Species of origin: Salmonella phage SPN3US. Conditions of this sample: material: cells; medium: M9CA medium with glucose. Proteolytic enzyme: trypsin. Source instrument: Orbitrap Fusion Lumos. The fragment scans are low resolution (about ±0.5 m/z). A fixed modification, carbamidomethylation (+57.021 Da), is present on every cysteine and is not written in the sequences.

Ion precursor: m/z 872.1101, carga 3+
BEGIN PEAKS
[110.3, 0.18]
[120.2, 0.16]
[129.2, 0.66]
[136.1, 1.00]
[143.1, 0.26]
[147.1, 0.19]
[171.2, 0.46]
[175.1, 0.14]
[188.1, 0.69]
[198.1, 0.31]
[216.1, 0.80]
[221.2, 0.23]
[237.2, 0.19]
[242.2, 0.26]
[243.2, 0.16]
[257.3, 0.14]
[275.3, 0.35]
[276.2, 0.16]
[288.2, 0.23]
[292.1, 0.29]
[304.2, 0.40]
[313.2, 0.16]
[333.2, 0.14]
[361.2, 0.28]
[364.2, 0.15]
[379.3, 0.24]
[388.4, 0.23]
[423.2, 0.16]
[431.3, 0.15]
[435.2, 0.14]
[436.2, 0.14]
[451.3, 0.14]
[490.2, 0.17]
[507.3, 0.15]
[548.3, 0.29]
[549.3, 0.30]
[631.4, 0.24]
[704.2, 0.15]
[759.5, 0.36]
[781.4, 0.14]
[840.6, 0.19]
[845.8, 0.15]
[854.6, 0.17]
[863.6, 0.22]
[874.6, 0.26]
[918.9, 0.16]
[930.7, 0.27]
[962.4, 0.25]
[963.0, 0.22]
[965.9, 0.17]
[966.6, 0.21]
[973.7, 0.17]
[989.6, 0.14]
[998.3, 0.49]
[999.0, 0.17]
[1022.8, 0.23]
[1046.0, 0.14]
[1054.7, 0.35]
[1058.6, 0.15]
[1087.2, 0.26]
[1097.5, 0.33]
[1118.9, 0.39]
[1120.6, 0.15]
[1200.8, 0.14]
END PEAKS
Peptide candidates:
1) NTYGALASM(ox)ELAQQFVDKNELKK - 99%
Modified residues: oxidation on M9
Share of listed intensity explained: 52%
Bonds covered: 16 of 22
Neutral mass: 2613.308 Da
Ion assignments: 120.2 = F immonium, 129.2 = y1-18, 136.1 = Y immonium, 147.1 = y1, 188.1 = a2, 198.1 = b2-18, 216.1 = b2, 257.3 = y2-18, 275.3 = y2, 361.2 = b3-18, 379.3 = b3, 388.4 = y3, 436.2 = b4, 490.2 = b5-17, 507.3 = b5, 631.4 = y5, 759.5 = y6, 845.8 = y14^2, 874.6 = y7, 918.9 = y15^2, 962.4 = y16^2, 973.7 = y8, 998.3 = y17^2, 1054.7 = y18^2, 1118.9 = y20^2, 1120.6 = y9